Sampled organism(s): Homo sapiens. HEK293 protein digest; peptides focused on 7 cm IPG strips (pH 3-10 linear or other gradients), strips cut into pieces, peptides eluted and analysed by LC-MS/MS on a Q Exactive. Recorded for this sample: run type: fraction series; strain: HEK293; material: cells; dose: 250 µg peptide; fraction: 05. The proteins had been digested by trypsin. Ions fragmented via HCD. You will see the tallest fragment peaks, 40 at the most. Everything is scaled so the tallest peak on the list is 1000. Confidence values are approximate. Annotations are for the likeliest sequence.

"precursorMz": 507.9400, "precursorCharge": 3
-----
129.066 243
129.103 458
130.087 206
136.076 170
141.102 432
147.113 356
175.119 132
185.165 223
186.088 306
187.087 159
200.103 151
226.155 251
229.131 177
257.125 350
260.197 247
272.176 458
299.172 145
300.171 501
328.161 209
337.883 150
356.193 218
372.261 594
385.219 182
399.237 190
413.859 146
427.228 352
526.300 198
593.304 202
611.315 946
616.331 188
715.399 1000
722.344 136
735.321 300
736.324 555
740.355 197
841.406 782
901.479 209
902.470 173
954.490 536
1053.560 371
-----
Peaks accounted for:
y1+: 147.113
y3+: 385.219
y5+: 611.315
y6+: 740.355
y7+: 841.406
y8+: 954.490
y9+: 1053.560
y1-H2O+: 129.103
y1-NH3+: 130.087
y5-H2O+: 593.304
y6-H2O+: 722.344
a3+: 200.103
int. GGA: 186.088
int. GGAA: 257.125
int. GAAV: 299.172
Potential peptides:
- (+42.01)-AGGAAVVITEPEHTK (high)
Mods: acetylation on the N-terminus | Chemical formula: C66H108N18O23 | Theoretical neutral mass: 1520.7835 Da | Bonds covered: 7 of 14 | Protein match: Protein RCC2 (RCC2, Q9P258) | Measured neutral mass: 1520.798 Da